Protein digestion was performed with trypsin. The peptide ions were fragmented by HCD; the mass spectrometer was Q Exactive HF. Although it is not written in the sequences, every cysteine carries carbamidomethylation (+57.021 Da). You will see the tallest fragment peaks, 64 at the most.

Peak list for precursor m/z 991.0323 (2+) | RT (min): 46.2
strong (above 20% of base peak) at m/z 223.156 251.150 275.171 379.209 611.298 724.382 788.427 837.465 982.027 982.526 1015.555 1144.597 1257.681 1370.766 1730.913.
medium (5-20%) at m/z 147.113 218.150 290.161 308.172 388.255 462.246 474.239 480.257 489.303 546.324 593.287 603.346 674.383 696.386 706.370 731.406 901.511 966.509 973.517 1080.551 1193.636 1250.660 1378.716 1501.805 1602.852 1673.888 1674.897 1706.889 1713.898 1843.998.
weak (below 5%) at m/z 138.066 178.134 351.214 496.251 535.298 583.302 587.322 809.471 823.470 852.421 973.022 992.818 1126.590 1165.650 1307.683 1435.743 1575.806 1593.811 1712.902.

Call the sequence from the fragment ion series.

At charge 2+, a precursor m/z of 991.0323 gives a neutral mass of 1980.050 Da.

Reading the y ions from the C-terminus, with water plus a proton (19.018) as the start:
y1 147.113: +128.095 = K
y2 218.150: +71.037 = A
y3 275.171: +57.021 = G
y4 388.255: +113.084 = L/I
y5 489.303: +101.048 = T
y6 546.324: +57.021 = G
y7 603.346: +57.022 = G
y8 674.383: +71.037 = A
y9 731.406: +57.023 = G
y10 788.427: +57.021 = G
y11 901.511: +113.084 = L/I
y12 1015.555: +114.044 = N
y13 1144.597: +129.042 = E
y14 1257.681: +113.084 = L/I
y15 1370.766: +113.085 = L/I
y16 1501.805: +131.039 = M
y17 1602.852: +101.047 = T
y18 1673.888: +71.036 = A
y19 1730.913: +57.025 = G
y20 1843.998: +113.085 = L/I
How far from the last y ion to MH+? 137.06 = H

b-ion ladder, read starting at the N-terminus, from a single proton (1.007):
b2 251.150: +250.143 = tentatively H + L/I, order unknown
b3 308.172: +57.022 = G
b4 379.209: +71.037 = A
b5 480.257: +101.048 = T
b6 611.298: +131.041 = M
b7 724.382: +113.084 = L/I
b8 837.465: +113.083 = L/I
b9 966.509: +129.044 = E
b10 1080.551: +114.042 = N
b11 1193.636: +113.085 = L/I
b12 1250.660: +57.024 = G
b13 1307.683: +57.023 = G
b14 1378.716: +71.033 = A
b15 1435.743: +57.027 = G
b17 1593.811: +158.068 = tentatively A + S, or G + T, order unknown
b18 1706.889: +113.078 = L/I
Step from the final b ion to the whole peptide (MH+ - H2O): 256.16 = tentatively K + Q, order unknown

Answer: the peptide is HLGATMIIENLGGAGGTIGAK, with calculated mass 1980.046 Da. Telling L from I takes more than these masses.

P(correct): 99%
Fragment matches:
- y_1, 147.113
- y_2, 218.150
- y_3, 275.171
- y_4, 388.255
- y_5, 489.303
- y_6, 546.324
- y_7, 603.346
- y_8, 674.383
- y_9, 731.406
- y_10, 788.427
- y_11, 901.511
- y_12, 1015.555
- y_13, 1144.597
- y_14, 1257.681
- y_15, 1370.766
- y_16, 1501.805
- y_17, 1602.852
- y_18, 1673.888
- y_19, 1730.913
- y_20, 1843.998
- b_2, 251.150
- b_3, 308.172
- b_4, 379.209
- b_5, 480.257
- b_6, 611.298
- b_7, 724.382
- b_8, 837.465
- b_9, 966.509
- b_10, 1080.551
- b_11, 1193.636
- b_12, 1250.660
- b_13, 1307.683
- b_14, 1378.716
- b_15, 1435.743
- b_17, 1593.811
- b_18, 1706.889
- y_13-H2O, 1126.590
- y_19-H2O, 1712.902
- y_19-NH3, 1713.898
- b_3-H2O, 290.161
- b_5-H2O, 462.246
- b_6-H2O, 593.287
- b_7-H2O, 706.370
- b_17-H2O, 1575.806
- a_2, 223.156
- a_4, 351.214
- a_6, 583.302
- a_7, 696.386
- a_8, 809.471
- precursor-H2O++, 982.027
- precursor-NH3++, 982.526
- y_18 M+1, 1674.897